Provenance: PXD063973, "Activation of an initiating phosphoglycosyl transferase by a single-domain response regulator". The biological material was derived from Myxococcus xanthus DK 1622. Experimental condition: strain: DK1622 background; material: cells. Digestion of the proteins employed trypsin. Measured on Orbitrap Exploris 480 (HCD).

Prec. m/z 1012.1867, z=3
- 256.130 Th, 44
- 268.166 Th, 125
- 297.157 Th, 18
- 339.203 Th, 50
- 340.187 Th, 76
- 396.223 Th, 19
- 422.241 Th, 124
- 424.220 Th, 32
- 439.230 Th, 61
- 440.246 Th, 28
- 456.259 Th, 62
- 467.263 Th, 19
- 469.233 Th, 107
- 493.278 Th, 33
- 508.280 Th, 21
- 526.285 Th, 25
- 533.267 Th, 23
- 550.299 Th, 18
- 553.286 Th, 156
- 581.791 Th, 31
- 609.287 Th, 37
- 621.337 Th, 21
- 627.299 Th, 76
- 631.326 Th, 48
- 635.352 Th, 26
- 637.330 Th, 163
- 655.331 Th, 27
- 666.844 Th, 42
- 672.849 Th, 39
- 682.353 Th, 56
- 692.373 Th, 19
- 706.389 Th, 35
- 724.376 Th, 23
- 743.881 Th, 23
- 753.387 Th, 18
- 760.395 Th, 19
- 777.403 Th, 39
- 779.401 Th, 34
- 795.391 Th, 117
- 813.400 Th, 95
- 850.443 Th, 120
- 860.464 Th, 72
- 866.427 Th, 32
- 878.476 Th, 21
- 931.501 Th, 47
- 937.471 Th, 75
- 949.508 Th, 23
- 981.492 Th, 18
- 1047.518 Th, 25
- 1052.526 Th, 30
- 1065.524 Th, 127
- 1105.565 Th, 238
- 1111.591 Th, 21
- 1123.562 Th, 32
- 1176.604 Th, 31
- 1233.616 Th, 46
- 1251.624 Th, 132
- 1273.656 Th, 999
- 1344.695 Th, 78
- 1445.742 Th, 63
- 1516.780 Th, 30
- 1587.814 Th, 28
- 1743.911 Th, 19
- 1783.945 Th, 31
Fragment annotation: y4 = 456.259, y6 +PE = 682.353, y7 +A = 753.387, y8 +P = 850.443, y9 +S = 937.471, y11 +PA = 1105.565, y11++ = 553.286, y12 +A = 1176.604, y13 +P = 1273.656, y13++ = 637.330, y14 +A = 1344.695, y14++ = 672.849, y15 +T = 1445.742, y16 +A = 1516.780, y17 +A = 1587.814, y19 +PV = 1783.945, y24++ = 1111.591, b5 = 526.285, b6 +E = 655.331, b8 +GT = 813.400, b10 +PA = 981.492, b11 +A = 1052.526, b12 +A = 1123.562, b13 +Q = 1251.624, y4-NH3 = 439.230, b5-H2O = 508.280, b8-H2O = 795.391, b13-H2O = 1233.616, int(GTP) = 256.130, int(PVA) = 268.166, int(AQP) = 297.157, int(PVAA) = 339.203, int(PLE) = 340.187, int(AQPV) = 396.223, int(PAPAS) = 424.220, int(PLEE) = 469.233, int(PLEEGT) = 627.299
Best candidate: SVPLEEGTPAAAQPVAATAPAPASPAPEPSPR
Confidence: 99%
Calculated monoisotopic mass: 3033.5407 Da
Mass error: -0.8 ppm
Share of listed intensity explained: 77%
Backbone bonds with an ion: 19 of 31
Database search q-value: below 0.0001
Source protein: D-alanine-D-alanine ligase family protein (MXAN_4097, Q1D4Z8)
Position in protein: 693-724
Observed mass: 3033.538 Da